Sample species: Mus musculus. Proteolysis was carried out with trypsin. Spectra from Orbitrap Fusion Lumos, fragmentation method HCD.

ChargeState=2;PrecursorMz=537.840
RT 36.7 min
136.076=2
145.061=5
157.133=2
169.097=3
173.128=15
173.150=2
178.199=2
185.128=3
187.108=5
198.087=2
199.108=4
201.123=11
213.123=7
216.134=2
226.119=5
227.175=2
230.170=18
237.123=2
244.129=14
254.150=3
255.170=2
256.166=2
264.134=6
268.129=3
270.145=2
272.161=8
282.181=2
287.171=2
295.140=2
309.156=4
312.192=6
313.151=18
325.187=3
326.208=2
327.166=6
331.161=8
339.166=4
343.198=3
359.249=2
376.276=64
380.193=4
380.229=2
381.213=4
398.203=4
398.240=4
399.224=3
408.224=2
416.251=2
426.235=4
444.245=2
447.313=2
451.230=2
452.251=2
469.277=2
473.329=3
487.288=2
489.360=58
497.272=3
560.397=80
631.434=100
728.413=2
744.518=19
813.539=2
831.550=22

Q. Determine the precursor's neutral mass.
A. Taking the proton mass 1.00728 off the m/z and then multiplying by 2 gives 1073.665 Da.

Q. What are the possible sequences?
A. SGVSLAALK[TMT6plex] (99%)

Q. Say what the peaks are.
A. 145.061 [b2] | 157.133 [int(LA-CO)] | 169.097 [int(VS-H2O)] | 173.128 [int(SL-CO)] | 185.128 [int(LA)] | 187.108 [int(VS)] | 201.123 [int(SL)] | 216.134 [a3] | 226.119 [b3-H2O] | 230.170 [tag ion] | 244.129 [b3] | 254.150 [int(SLA-H2O)] | 256.166 [int(LAA)] | 272.161 [int(SLA)] | 313.151 [b4-H2O] | 331.161 [b4] | 343.198 [int(SLAA)] | 359.249 [y1-NH3] | 376.276 [y1] | 416.251 [a5] | 426.235 [b5-H2O] | 444.245 [b5] | 489.360 [y2] | 497.272 [b6-H2O] | 560.397 [y3] | 631.434 [y4] | 744.518 [y5] | 813.539 [y6-H2O] | 831.550 [y6]

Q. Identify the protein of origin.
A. Histone H1.2 (H1-2, P15864), residues 55 to 63; the same sequence is also encoded elsewhere (other genes: 3).

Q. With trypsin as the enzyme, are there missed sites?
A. Zero.

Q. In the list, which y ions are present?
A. y1, y2, y3, y4, y5 and y6.